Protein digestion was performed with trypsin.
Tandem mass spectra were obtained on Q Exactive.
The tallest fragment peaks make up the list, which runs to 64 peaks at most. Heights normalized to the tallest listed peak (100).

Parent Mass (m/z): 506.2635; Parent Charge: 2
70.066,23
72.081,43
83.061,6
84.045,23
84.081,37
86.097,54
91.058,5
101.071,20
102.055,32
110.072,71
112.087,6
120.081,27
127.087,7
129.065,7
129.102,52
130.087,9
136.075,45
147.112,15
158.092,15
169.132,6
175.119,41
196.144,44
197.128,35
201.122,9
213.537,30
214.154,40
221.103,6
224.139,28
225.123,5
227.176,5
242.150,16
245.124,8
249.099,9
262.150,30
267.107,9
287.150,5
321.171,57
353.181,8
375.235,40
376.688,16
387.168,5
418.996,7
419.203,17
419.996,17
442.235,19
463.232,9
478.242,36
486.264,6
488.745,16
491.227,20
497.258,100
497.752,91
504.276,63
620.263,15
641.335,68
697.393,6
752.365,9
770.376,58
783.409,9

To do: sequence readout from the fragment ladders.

Since the precursor at m/z 506.2635 has charge 2+, its neutral mass is 1010.512 Da.

Series: y; read from: C-terminus; start: water plus a proton (19.018):
y1 175.119: +156.101 = R
y2 262.150: +87.031 = S
y3 375.235: +113.085 = L/I
y4 504.276: +129.041 = E
y5 641.335: +137.059 = H
y6 770.376: +129.041 = E
Last y ion to whole peptide (MH+): 241.14 = a gap that could be L/I + Q

Result: <241.14>EHELSR, incomplete where a mass is shown. Read L as L or I.

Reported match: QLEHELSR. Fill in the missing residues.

The gap of 241.14 is QL, calculated 241.143.
The peptide's calculated mass is 1010.515 Da.

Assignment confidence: 0.99
Peak identities: y1 175.119, y2 262.150, y3 375.235, y4 504.276, y5 641.335, y5++ 321.171, y6 770.376, y7++ 442.235, b2 242.150, y1-NH3 158.092, y2-NH3 245.124, y4-H2O 486.264, y6-H2O 752.365, y6-H2O++ 376.688, b2-H2O 224.139, b2-NH3 225.123, b3-H2O 353.181, b4-NH3 491.227, b5-NH3 620.263, a1 101.071, a2 214.154, parent-H2O++ 497.258, parent-NH3++ 497.752, int LS 201.122, int EH-H2O 249.099, int EH 267.107, Imm-E-H2O 84.045, Imm-L/I 86.097, Imm-E 102.055, Imm-H 110.072, Imm-R-NH3 112.087